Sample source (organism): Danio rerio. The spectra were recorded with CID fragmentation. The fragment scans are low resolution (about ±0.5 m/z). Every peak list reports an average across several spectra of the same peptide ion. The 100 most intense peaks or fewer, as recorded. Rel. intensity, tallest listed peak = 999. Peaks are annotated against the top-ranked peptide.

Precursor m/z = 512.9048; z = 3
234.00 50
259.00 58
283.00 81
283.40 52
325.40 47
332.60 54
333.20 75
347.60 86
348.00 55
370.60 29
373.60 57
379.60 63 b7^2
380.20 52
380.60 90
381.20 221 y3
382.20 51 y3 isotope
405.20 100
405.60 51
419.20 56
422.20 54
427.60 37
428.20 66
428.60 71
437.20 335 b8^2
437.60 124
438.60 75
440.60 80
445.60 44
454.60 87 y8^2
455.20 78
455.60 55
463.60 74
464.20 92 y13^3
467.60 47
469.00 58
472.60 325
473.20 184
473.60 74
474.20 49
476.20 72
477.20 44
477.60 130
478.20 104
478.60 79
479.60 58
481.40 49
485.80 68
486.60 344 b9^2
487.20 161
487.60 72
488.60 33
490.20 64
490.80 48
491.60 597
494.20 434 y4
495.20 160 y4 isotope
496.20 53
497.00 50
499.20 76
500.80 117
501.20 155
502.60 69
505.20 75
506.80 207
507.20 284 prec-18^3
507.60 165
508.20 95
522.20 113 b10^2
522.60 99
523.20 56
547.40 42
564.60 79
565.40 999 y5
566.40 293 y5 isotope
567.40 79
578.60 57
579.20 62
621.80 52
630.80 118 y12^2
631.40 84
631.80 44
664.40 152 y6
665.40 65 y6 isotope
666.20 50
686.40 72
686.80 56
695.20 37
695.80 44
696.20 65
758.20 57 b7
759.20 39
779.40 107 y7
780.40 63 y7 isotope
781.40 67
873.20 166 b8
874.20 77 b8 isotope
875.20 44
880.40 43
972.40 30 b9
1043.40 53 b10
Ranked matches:
* M[+15.9949]ETHGGEDVAIFSK	0.99
Chemical formula: C65H101N17O24S; Share of listed intensity explained: 41%; Bonds covered: 8 of 13; Order taken from the database: T3-G6, F12-K14